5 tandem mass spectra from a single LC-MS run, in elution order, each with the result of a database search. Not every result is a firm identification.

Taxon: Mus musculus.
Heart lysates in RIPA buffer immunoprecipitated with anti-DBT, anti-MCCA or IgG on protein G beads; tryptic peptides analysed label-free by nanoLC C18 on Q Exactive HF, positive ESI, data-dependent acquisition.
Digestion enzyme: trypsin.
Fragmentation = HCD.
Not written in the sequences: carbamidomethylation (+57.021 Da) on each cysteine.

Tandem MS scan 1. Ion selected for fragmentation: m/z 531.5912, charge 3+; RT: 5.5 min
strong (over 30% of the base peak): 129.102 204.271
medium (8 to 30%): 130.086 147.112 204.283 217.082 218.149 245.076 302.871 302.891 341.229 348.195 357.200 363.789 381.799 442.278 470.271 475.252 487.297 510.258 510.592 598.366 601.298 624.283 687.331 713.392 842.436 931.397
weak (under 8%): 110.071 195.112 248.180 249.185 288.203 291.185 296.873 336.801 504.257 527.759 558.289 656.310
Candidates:
1) KLAEK[Formyl]DEEM[Oxidation]EQAK: low
2) [Formyl]-KLAEKDEEM[Oxidation]EQAK: very low
3) K[Formyl]LAEKDEEM[Oxidation]EQAK: very low
The peaks do not settle the modification site.
Precursor neutral mass: 1591.752 Da
Fragment assignments for the first candidate:
m/z 129.102: y1-H2O
m/z 130.086: y1-NH3
m/z 147.112: y1
m/z 218.149: y2
m/z 348.195: b6-H2O^2
m/z 357.200: b6^2
m/z 442.278: b4
m/z 475.252: y4
m/z 510.258: parent-CH4SO^3
m/z 510.592: parent-CH4SO^3 M+1
m/z 598.366: b5
m/z 624.283: b10^2
m/z 713.392: b6
m/z 842.436: b7

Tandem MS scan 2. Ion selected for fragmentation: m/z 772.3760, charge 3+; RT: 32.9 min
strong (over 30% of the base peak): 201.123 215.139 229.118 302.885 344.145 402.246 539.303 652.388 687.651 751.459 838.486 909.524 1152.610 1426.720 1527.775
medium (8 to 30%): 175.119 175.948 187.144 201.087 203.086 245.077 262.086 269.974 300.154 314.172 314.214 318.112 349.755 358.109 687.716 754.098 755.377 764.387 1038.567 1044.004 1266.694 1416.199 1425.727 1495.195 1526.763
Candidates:
1) VEDMAELTCLNEASVLHNLR with an M+1 precursor: moderate
Precursor neutral mass: 2314.106 Da (M+1 peak)
Fragment assignments:
m/z 175.119: y1
m/z 187.144: LT-CO internal
m/z 201.087: AE internal
m/z 201.123: a2
m/z 203.086: MA internal
m/z 215.139: LT internal
m/z 229.118: b2
m/z 245.077: ED internal
m/z 262.086: TC internal
m/z 314.172: AEL internal
m/z 318.112: DMA internal
m/z 344.145: b3
m/z 402.246: y3
m/z 539.303: y4
m/z 652.388: y5
m/z 751.459: y6
m/z 755.377: y13-NH3^2
m/z 838.486: y7
m/z 909.524: y8
m/z 1038.567: y9
m/z 1152.610: y10
m/z 1425.727: y12
m/z 1426.720: y12 M+1
m/z 1526.763: y13
m/z 1527.775: y13 M+1

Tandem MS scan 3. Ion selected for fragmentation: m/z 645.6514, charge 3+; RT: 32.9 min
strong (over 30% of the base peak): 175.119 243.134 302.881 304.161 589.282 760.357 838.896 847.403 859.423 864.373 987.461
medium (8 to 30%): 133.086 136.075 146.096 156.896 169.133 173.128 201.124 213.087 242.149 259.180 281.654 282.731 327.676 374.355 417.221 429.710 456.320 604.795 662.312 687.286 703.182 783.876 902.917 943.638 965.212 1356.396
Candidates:
1) LQQELDDLVVDLDNQR, carrying a sodium ion in place of a proton (+21.982 Da) at an undetermined site: high
Protein: Myosin-11 (Myh11, O08638)
Precursor neutral mass: 1933.932 Da
Fragment assignments:
m/z 175.119: y1
m/z 242.149: b2
m/z 417.221: y3
m/z 604.795: y10^2
m/z 662.312: y11^2
m/z 760.357: y6
m/z 838.896: y14-NH3^2
m/z 847.403: y14^2
m/z 859.423: y7
m/z 864.373: b7
m/z 902.917: y15-NH3^2

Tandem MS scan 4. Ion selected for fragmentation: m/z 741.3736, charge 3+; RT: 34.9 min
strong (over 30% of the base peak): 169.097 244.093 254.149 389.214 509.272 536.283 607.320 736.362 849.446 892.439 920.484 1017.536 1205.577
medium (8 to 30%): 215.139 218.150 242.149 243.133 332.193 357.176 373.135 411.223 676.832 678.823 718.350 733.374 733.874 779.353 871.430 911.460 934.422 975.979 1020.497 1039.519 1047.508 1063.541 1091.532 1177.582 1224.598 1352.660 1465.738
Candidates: no peptide assigned
Precursor neutral mass: 2221.099 Da

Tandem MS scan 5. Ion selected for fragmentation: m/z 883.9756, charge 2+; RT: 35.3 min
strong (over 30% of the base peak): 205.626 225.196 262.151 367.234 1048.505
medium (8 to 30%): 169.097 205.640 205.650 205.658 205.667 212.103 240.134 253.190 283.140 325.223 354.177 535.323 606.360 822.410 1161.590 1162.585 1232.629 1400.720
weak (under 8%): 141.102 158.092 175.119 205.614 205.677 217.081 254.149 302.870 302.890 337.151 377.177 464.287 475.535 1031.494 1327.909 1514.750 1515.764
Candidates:
1) [Delta:H(2)C(2)]-ILNPAAIPEGQFIDSR: high
Modifications: an acetaldehyde adduct on the N-terminus
Matched intensity: 76%
Precursor neutral mass: 1765.937 Da
Fragment assignments:
m/z 141.102: PA-CO internal
m/z 158.092: y1-NH3
m/z 169.097: PA internal
m/z 175.119: y1
m/z 212.103: NP internal
m/z 225.196: a2
m/z 240.134: PAA internal
m/z 253.190: b2
m/z 262.151: y2
m/z 283.140: NPA internal
m/z 354.177: NPAA internal
m/z 367.234: b3
m/z 377.177: y3
m/z 464.287: b4
m/z 535.323: b5
m/z 606.360: b6
m/z 822.410: y7
m/z 1048.505: y9
m/z 1161.590: y10
m/z 1162.585: y10 M+1
m/z 1232.629: y11
m/z 1400.720: y13
m/z 1514.750: y14
m/z 1515.764: y14 M+1